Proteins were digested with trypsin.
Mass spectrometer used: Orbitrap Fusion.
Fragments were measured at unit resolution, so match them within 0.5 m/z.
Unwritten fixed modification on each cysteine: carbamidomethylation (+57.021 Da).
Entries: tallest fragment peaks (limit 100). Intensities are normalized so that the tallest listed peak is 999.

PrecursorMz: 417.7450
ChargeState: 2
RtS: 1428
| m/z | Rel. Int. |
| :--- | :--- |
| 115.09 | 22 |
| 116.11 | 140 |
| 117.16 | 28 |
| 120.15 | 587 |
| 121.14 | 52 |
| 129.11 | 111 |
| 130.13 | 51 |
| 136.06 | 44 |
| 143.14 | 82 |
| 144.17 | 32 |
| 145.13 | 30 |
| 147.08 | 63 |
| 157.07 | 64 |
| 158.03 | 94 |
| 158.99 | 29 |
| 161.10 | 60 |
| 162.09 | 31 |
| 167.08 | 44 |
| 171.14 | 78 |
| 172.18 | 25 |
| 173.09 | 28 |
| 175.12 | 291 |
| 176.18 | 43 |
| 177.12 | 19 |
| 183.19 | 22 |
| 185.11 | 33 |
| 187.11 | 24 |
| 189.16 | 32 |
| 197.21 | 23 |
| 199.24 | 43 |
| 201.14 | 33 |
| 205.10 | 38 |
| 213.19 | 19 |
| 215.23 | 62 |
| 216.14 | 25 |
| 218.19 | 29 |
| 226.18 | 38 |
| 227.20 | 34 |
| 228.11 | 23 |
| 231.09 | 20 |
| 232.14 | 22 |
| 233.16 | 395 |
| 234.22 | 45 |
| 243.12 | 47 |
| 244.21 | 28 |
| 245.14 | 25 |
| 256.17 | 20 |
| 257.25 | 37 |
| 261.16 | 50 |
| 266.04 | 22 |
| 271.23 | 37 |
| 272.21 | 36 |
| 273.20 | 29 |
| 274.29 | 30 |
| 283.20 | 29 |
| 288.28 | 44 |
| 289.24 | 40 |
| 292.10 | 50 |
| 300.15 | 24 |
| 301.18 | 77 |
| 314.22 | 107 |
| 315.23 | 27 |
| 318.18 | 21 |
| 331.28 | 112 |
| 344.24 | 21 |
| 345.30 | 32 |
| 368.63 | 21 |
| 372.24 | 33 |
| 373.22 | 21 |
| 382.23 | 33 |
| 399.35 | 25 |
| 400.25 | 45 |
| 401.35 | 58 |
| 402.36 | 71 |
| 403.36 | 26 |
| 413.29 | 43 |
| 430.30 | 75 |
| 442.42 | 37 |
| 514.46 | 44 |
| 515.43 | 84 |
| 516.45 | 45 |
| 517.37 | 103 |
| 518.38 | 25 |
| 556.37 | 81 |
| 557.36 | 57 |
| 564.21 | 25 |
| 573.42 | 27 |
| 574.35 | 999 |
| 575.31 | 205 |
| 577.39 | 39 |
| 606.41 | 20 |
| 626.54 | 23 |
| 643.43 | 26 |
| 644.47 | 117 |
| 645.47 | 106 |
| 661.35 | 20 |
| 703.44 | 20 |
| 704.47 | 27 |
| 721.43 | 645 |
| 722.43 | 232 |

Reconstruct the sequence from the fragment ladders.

The neutral mass is 833.475 Da for the 2+ precursor at m/z 417.7450.

Stepping through the y ions from the C-terminus, beginning from water plus a proton (19.018):
y1 175.12: +156.10 = R
y2 274.29: +99.17 = V
y3 331.28: +56.99 = G
y4 430.30: +99.02 = V
y5 517.37: +87.07 = S
y6 574.35: +56.98 = G
y7 721.43: +147.08 = F
What remains between the final y ion and the whole peptide (MH+)? 113.05 = L/I

The b series is read from the N-terminus and starts from a proton (1.007):
b2 261.16: +260.15 = tentatively E + M, or F + L/I, or L/I + M(+15.99), or P + Y, order unknown
b3 318.18: +57.02 = G

Matched to IFGSVGVR, 833.476 Da calc. The masses do not tell L from I, so that choice is not read from the ladders.

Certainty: secure
Labelled peaks:
175.12  y1+
274.29  y2+
331.28  y3+
430.30  y4+
517.37  y5+
574.35  y6+
721.43  y7+
261.16  b2+
318.18  b3+
158.03  y1-NH3+
256.17  y2-H2O+
314.22  y3-NH3+
413.29  y4-NH3+
556.37  y6-H2O+
703.44  y7-H2O+
243.12  b2-H2O+
300.15  b3-H2O+
233.16  a2+
120.15  Imm-F
518.38  y5+ iso1
575.31  y6+ iso1
722.43  y7+ iso1